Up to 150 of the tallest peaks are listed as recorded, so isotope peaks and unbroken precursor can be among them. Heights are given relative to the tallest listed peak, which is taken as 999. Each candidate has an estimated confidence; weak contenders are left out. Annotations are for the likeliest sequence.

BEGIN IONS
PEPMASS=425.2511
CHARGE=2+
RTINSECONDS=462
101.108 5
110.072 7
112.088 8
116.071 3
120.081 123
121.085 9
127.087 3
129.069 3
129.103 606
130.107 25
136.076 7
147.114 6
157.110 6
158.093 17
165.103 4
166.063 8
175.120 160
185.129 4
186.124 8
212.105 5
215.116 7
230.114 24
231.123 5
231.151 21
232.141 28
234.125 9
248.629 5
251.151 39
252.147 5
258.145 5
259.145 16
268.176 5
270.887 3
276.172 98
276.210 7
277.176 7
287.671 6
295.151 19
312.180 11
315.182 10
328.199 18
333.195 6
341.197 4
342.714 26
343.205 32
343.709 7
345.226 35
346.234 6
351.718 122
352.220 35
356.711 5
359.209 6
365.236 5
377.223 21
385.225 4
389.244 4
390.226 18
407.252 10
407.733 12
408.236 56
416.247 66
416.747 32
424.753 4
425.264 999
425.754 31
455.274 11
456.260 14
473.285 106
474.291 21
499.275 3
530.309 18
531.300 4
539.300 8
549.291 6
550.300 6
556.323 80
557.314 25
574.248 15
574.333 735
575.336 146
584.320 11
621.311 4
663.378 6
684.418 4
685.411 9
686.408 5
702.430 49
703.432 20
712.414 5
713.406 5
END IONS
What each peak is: [(175.120, "y1 +R"), (232.141, "y2 +G"), (345.226, "y3 +I"), (473.285, "y4 +Q"), (574.333, "y5 +T"), (287.671, "y5++"), (702.430, "y6 +K"), (351.718, "y6++"), (276.172, "b2 +FK"), (377.223, "b3 +T"), (157.110, "y1-H2O"), (158.093, "y1-NH3"), (215.116, "y2-NH3"), (328.199, "y3-NH3"), (455.274, "y4-H2O"), (456.260, "y4-NH3"), (556.323, "y5-H2O"), (684.418, "y6-H2O"), (342.714, "y6-H2O++"), (343.205, "y6-NH3++"), (259.145, "b2-NH3"), (359.209, "b3-H2O"), (416.247, "precursor-H2O++"), (212.105, "int(TQ-H2O)"), (230.114, "int(TQ)"), (101.108, "imm. K"), (112.088, "imm. R-NH3"), (120.081, "imm. F"), (121.085, "imm. F isotope"), (277.176, "b2 isotope"), (343.709, "y6-NH3++ isotope"), (352.220, "y6++ isotope"), (416.747, "precursor-H2O++ isotope"), (474.291, "y4 isotope"), (575.336, "y5 isotope"), (703.432, "y6 isotope")]
Hits:
1. FKTQIGR, very strong, 99%
Monoisotopic mass: 848.4868 Da | Precursor error: +1.0 ppm | Share of listed intensity explained: 50% | Bond coverage: 6 of 6 | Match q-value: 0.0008 | Protein: 4Fe4S-binding SPASM domain protein (DEACI_2036, A0A8S0WGU8) | Protein positions: 275-281 | Organism: Acididesulfobacillus acetoxydans | Neutral mass: 848.488 Da | Order not fixed by the main ion series: none

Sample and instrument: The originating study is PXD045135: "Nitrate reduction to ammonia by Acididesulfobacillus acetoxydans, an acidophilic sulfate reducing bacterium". Sample source (organism): Acididesulfobacillus acetoxydans. Acididesulfobacillus acetoxydans, an acidophilic sulfate reducer, was grown with nitrate or sulfate as electron acceptor to find enzymes of dissimilatory nitrate reduction to ammonium. Comparative proteomics of four biological replicates per condition was performed. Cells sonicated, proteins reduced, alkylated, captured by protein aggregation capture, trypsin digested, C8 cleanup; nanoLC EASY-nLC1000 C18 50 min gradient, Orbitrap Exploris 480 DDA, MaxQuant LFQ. Experimental condition: strain: DSM 29876; material: cells; medium: anoxic basal medium with glycerol and yeast extract; time: mid-exponential phase; treatment: nitrate as electron acceptor (20 mM nitrate). Protease: trypsin. Fragmentation by HCD; spectra measured on Orbitrap Exploris 480.